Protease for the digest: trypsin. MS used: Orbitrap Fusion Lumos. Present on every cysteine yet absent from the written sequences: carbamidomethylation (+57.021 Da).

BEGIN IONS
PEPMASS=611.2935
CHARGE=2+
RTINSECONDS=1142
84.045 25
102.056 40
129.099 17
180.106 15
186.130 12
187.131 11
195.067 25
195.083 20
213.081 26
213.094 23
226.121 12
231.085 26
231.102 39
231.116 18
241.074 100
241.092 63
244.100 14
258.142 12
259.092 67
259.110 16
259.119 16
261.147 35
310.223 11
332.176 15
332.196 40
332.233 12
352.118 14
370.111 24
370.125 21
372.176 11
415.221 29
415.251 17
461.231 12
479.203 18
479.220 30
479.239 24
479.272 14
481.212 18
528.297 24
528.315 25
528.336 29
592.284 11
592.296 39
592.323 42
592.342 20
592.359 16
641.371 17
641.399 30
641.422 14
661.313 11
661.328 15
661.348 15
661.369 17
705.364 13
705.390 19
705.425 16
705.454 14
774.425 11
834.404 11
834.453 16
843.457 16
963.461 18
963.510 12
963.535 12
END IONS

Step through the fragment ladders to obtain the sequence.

With m/z 611.2935 and charge 2+, the precursor has a neutral mass of 1220.572 Da.

Here is the y series, read from the C-terminus and starting from water plus a proton (19.018):
y2 261.147: +242.129 = perhaps E + L/I, or K + N (order unknown)
y3 332.196: +71.049 = A
y4 479.220: +147.024 = M(+15.99)
y5 592.323: +113.103 = L/I
y6 705.390: +113.067 = L/I
y8 963.461: +258.071 = a gap consistent with E + E
Last y ion to MH+: 258.12 = residues left unassigned

That gives <258.12><258.071>LLM[+15.9949]A<242.129>; these steps do not settle the rest. Read L as L or I.

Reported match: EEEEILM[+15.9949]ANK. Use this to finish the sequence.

EE weighs 258.085, for the gap of 258.12.
EE weighs 258.085, for the gap of 258.071.
NK weighs 242.138, for the gap of 242.129.
Total: 1220.559 Da calculated, 1220.572 Da from the precursor.

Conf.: secure, 99%
Marked peaks: Imm-E-H2O at 84.045, a1 at 102.056, y1-H2O at 129.099, a2 at 231.102, b2-H2O at 241.074, b2 at 259.092, y2 at 261.147, y3 at 332.196, b3-H2O at 370.125, int(EEI) at 372.176, y4-CH4SO at 415.221, y4 at 479.220, y5-CH4SO at 528.315, y5 at 592.323, y6-CH4SO at 641.399, y6 at 705.390, y7 at 834.453, y8 at 963.461